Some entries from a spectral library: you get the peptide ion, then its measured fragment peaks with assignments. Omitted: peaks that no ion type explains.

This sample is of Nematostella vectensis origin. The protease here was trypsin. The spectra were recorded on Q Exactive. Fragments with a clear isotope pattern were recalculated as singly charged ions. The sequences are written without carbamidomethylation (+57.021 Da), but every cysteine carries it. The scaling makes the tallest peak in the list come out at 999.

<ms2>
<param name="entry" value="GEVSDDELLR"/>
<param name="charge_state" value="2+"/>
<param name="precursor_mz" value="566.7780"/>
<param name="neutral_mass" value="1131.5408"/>
<mz>84.045 86.097 102.055 159.076 159.113 175.119 187.071 187.107 258.145 286.139 288.203 401.286 530.331 645.356 760.383 847.414 946.488</mz>
<i>77 432 92 357 65 175 694 115 42 73 43 91 111 225 301 999 352</i>
<ann>"imm E-H2O" "imm L/I" "imm E" "a2" "internal-VS-CO" "y1" "b2" "internal-VS" "a3" "b3" "y2" "y3" "y4" "y5" "y6" "y7" "y8"</ann>
</ms2>
Probability: 0.99

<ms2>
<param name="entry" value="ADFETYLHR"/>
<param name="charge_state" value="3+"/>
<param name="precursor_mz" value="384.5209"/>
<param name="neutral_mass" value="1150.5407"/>
<mz>84.045 86.097 88.040 102.055 110.072 112.088 120.081 136.076 158.092 159.076 175.119 187.071 213.134 235.108 249.123 263.102 277.118 294.167 294.666 295.149 312.178 360.153 378.166 392.146 425.262 588.325 671.363 672.344 689.372 800.405 818.415 947.479 965.484 1062.499 1080.510</mz>
<i>46 292 43 64 119 24 999 392 30 288 402 199 22 449 279 121 160 21 35 36 253 26 37 20 283 260 78 28 660 287 255 36 57 21 23</i>
<ann>"imm E-H2O" "imm L/I" "imm D" "imm E" "imm H" "imm R-NH3" "imm F" "imm Y" "y1-NH3" "a2" "y1" "b2" "y3++" "internal-DF-CO" "internal-FE-CO" "internal-DF" "internal-FE" "y2-H2O" "y4++" "y2-NH3" "y2" "internal-FET-H2O" "internal-FET" "internal-DFE" "y3" "y4" "y5-H2O" "y5-NH3" "y5" "y6-H2O" "y6" "y7-H2O" "y7" "y8-H2O" "y8"</ann>
</ms2>
Probability: 0.99

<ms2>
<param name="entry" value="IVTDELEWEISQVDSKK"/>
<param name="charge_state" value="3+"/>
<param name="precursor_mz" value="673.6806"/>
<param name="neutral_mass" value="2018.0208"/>
<mz>147.113 159.092 173.129 185.165 201.124 213.160 215.139 217.082 243.134 245.077 346.125 358.160 362.240 459.208 477.269 576.334 704.392 791.426 1015.536 1033.552 1219.631 1348.668 1461.769 1590.802 1705.825 1806.873 1905.932</mz>
<i>107 282 112 809 107 301 52 181 89 62 260 68 114 135 142 112 88 493 47 430 559 317 206 130 195 999 230</i>
<ann>"y1" "imm W" "internal-VT-CO" "a2" "internal-VT" "b2" "internal-EL-CO" "internal-TD" "internal-EL" "internal-DE" "internal-TDE" "internal-DEL" "y3" "internal-TDEL" "y4" "y5" "y6" "y7" "y9-H2O" "y9" "y10" "y11" "y12" "y13" "y14" "y15" "y16"</ann>
</ms2>
Probability: 0.99